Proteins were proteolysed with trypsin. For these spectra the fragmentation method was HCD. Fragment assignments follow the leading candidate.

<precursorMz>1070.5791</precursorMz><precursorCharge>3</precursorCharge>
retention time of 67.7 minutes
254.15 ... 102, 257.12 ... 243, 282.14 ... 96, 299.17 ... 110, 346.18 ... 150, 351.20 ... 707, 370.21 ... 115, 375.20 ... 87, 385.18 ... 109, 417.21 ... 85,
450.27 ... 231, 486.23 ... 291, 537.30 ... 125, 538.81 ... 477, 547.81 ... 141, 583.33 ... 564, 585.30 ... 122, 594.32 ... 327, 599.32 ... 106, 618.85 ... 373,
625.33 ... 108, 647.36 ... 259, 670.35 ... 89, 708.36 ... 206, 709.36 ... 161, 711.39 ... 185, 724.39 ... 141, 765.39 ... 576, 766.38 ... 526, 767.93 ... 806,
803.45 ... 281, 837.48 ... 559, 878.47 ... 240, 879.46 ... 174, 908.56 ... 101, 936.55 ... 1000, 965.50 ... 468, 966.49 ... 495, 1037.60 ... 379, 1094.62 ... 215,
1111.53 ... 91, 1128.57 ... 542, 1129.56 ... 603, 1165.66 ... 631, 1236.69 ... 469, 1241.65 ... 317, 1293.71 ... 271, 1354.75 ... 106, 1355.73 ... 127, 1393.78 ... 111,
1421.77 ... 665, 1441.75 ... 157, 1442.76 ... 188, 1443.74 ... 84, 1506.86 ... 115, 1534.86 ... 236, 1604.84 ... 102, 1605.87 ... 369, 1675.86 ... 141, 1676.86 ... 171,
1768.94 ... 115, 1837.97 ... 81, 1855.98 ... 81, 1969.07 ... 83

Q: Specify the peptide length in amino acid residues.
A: A total of 31 residues.

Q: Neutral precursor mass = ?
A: 3208.715 Da. Working: subtract the proton mass 1.00728 from the m/z, then multiply by 3.

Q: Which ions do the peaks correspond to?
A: 351.20 = y3 +FGK; 450.27 = y4 +V; 537.30 = y5 +S; 594.32 = y6 +G; 708.36 = y7 +N; 765.39 = y8 +G; 878.47 = y9 +I; 965.50 = y10 +S; 1128.57 = y11 +Y; 1241.65 = y12 +L; 1441.75 = y14 +SL; 1604.84 = y15 +Y; 1675.86 = y16 +A; 625.33 = b5; 724.39 = b6 +V; 837.48 = b7 +L; 936.55 = b8 +V; 1037.60 = b9 +T; 1094.62 = b10 +G; 547.81 = b10^2; 1165.66 = b11 +A; 583.33 = b11^2; 1236.69 = b12 +A; 618.85 = b12^2; 1293.71 = b13 +G; 647.36 = b13^2; 1421.77 = b14 +Q; 711.39 = b14^2; 1534.86 = b15 +I; 767.93 = b15^2; 803.45 = b16^2 +A; 1855.98 = b18 +YS; 1969.07 = b19 +L; 346.18 = y7-NH3^2; 1111.53 = y11-NH3; 538.81 = b10-H2O^2; 1837.97 = b18-H2O; 908.56 = a8; 1393.78 = a14; 1506.86 = a15; 257.12 = internal-AGQ; 299.17 = internal-GQI; 370.21 = internal-AGQI; 1129.56 = y11 M+1; 1442.76 = y14 M+1; 1676.86 = y16 M+1

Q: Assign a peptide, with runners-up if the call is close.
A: (+42.01)-SEPIRVLVTGAAGQIAYSLLYSIGNGSVFGK - near certain, 99%

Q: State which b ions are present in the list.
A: b5, b6, b7, b8, b9, b10, b11, b12, b13, b14, b15, b16, b18 and b19.

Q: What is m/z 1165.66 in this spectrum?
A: The peak at m/z 1165.66 belongs to b11, i.e. the first 11 residues (SEPIRVLVTGA), charge 1+.

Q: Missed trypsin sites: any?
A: After R5; 1 in total.

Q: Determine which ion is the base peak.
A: Ion b8 is the peak at m/z 936.55: the first 8 residues (SEPIRVLV), charge 1+.